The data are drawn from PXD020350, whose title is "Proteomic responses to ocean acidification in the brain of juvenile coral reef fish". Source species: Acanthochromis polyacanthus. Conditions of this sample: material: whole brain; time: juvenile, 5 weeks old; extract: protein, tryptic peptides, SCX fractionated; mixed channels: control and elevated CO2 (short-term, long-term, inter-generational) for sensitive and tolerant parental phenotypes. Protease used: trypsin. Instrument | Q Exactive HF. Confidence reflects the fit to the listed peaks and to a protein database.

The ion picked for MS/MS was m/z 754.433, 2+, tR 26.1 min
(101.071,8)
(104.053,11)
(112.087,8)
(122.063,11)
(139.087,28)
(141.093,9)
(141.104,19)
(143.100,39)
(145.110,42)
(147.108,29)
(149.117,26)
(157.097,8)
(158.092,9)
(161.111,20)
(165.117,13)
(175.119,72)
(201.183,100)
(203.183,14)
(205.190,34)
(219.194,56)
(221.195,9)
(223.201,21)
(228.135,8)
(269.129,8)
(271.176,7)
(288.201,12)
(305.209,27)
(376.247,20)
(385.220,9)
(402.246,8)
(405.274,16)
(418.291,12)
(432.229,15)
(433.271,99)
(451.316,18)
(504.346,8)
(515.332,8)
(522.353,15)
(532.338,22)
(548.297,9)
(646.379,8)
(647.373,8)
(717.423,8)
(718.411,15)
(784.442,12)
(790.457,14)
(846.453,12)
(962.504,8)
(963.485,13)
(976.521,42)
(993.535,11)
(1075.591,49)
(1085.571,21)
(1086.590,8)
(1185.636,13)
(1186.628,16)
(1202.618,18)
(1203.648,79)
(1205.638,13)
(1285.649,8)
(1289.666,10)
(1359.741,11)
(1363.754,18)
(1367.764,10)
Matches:
- [+304.2054]-QVGEQFLNIR 99%
PTMs: an iTRAQ 8-plex tag on the N-terminus
Formula: C60[13C]7H110N19[15N]O19
Calculated mass: 1506.8461 Da
Explained intensity: 38%
Bonds covered: 8 of 9
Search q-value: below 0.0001
Neutral mass: 1506.851 Da
Residues the ladder does not order: G3-E4
Peak annotations:
m/z 433.271: b1
m/z 1203.648: b8-NH3
m/z 175.119: y1
m/z 1075.591: y9
m/z 976.521: y8
m/z 532.338: b2
m/z 405.274: a1
m/z 718.411: b4
m/z 790.457: y6
m/z 288.201: y2
m/z 846.453: b5
m/z 993.535: b6
m/z 385.220: y3-NH3
m/z 158.092: y1-NH3
m/z 515.332: y4
m/z 504.346: a2
m/z 402.246: y3
m/z 101.071: immonium Q
m/z 112.087: immonium R-NH3
m/z 271.176: y2-NH3